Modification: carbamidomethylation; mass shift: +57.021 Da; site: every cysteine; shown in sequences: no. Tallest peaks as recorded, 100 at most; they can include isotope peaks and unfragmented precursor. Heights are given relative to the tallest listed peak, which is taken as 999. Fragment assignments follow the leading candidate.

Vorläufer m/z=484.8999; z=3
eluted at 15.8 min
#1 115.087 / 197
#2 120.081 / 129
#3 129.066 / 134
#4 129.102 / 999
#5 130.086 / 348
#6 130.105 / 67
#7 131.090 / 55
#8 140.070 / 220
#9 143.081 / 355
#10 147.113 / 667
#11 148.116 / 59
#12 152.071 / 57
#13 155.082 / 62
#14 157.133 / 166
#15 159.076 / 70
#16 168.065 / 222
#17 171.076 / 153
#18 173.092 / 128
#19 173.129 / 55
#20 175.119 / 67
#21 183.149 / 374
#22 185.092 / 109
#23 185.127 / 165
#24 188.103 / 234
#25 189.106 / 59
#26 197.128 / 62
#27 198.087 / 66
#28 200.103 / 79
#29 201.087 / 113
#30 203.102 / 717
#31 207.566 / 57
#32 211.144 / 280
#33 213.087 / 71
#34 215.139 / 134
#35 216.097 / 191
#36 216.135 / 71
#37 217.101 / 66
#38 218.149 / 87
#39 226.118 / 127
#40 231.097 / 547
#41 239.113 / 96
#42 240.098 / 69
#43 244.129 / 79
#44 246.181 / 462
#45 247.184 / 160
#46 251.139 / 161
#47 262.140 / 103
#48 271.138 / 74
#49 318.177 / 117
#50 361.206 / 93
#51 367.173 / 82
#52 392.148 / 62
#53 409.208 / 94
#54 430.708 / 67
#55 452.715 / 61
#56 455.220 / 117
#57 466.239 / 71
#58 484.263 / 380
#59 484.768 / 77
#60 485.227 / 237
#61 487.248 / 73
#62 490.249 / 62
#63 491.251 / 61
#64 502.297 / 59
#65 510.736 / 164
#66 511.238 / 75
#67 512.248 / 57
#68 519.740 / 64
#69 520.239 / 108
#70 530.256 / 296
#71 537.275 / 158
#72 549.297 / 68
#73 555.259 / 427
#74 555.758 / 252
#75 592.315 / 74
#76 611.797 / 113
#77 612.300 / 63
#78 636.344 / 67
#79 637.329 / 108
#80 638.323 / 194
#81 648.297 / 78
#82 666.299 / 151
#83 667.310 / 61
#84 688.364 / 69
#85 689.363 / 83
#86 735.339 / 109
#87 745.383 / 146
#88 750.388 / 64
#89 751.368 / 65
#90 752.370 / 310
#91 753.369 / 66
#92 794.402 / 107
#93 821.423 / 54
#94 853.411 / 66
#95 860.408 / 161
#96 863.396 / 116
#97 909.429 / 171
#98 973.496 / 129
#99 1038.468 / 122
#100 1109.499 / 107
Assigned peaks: 147.113 = y1 +K | 262.140 = y2 +D | 409.208 = y3 +F | 537.275 = y4 +Q | 666.299 = y5 +E | 794.402 = y6 +K | 909.429 = y7 +D | 455.220 = y7++ | 1038.468 = y8 +E | 519.740 = y8++ | 1109.499 = y9 +A | 555.259 = y9++ | 611.797 = y10++ +I | 231.097 = b2 +TE | 129.102 = y1-H2O | 130.086 = y1-NH3 | 244.129 = y2-H2O | 520.239 = y4-NH3 | 648.297 = y5-H2O | 510.736 = y8-H2O++ | 213.087 = b2-H2O | 203.102 = a2 | 120.081 = immonium F | 130.105 = y1-H2O M+1 | 131.090 = y1-NH3 M+1 | 148.116 = y1 M+1 | 511.238 = y8-H2O++ M+1 | 555.758 = y9++ M+1 | 612.300 = y10++ M+1
Top candidate: TEIAEDKEQFDK
Certainty: high, 99%
Modifications: none | Mass error: -0.1 ppm | Intensity explained: 41% | Cleavage: one end was not made by the enzyme | Residues the ladder does not order: T1-E2

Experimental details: The peptides result from digestion with trypsin. Peptides were fragmented with HCD and the spectra were recorded on Q Exactive.